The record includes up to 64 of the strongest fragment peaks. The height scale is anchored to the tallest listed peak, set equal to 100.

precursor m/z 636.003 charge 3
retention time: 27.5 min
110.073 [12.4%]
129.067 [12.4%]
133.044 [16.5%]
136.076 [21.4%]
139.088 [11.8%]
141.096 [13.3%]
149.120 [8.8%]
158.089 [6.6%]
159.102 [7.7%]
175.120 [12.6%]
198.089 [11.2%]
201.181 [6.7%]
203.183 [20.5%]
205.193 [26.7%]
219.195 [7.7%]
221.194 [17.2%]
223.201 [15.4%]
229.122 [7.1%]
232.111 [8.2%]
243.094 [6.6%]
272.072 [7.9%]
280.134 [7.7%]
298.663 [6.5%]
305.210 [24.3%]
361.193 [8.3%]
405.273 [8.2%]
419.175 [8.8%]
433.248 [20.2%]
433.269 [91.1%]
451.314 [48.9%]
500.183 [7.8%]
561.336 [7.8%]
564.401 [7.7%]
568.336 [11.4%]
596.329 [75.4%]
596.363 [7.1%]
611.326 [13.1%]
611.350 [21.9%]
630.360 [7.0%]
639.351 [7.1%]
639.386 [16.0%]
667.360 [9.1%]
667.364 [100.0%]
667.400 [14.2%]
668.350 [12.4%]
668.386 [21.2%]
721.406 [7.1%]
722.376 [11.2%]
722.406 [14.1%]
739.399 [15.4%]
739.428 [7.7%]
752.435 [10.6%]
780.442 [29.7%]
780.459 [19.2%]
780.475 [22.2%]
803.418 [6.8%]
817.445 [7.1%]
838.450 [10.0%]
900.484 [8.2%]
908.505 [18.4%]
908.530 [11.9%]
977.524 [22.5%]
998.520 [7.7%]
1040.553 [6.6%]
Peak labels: [(451.314, "y(1) +K[+304.2054]"), (611.350, "y(2) +C[+57.0215]"), (739.399, "y(3) +Q"), (433.269, "b(1) +[+304.2054]-Q"), (596.329, "b(2) +Y"), (667.364, "b(3) +A"), (780.459, "b(4) +L"), (908.505, "b(5) +Q"), (722.376, "y(3)-NH3"), (405.273, "a(1)"), (568.336, "a(2)"), (133.044, "imm. C(cam)"), (136.076, "imm. Y"), (305.210, "whole tag")]
Likeliest peptide: [+304.2054]-QYALQC[+57.0215]VQC[+57.0215]K[+304.2054]
ID confidence: very high, 99%
Elemental formula: C68[13C]14H136N22[15N]2O23S2
Bond coverage: 8 of 9
From protein: LIM zinc-binding domain-containing protein (FHL2, A0ABI7W450)
Organism: Felis catus

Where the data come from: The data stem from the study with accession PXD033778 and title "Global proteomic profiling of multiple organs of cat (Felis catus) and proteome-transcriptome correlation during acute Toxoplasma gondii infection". Derived from Felis catus. Sample conditions: time: 7 days post-infection. Proteolysis was carried out with trypsin. Instrument for these spectra: TripleTOF 5600.